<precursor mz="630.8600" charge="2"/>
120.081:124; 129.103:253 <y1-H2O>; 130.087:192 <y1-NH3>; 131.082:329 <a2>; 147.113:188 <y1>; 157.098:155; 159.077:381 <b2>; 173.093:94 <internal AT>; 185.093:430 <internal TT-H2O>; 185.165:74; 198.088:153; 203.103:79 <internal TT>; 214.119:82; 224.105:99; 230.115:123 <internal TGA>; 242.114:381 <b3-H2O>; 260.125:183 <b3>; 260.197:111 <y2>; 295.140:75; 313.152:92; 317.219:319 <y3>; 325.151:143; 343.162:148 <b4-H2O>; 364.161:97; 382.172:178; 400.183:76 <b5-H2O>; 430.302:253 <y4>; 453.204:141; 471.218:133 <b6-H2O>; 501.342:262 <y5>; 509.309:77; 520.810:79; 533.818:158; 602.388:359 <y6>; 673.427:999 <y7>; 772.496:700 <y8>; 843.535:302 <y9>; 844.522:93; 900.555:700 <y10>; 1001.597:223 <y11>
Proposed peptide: SATTGAVATALGLK
Match confidence: strong
PTMs: none; Chemical formula: C54H97N15O19; Calculated monoisotopic mass: 1259.7085 Da; Precursor mass error: -2.4 ppm; Protein: Sideroflexin-3 (SFXN3, Q9BWM7); Position in protein: 152-165; Measured neutral mass: 1259.705 Da

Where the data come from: The sample was obtained from Homo sapiens. The data were collected using HCD fragmentation.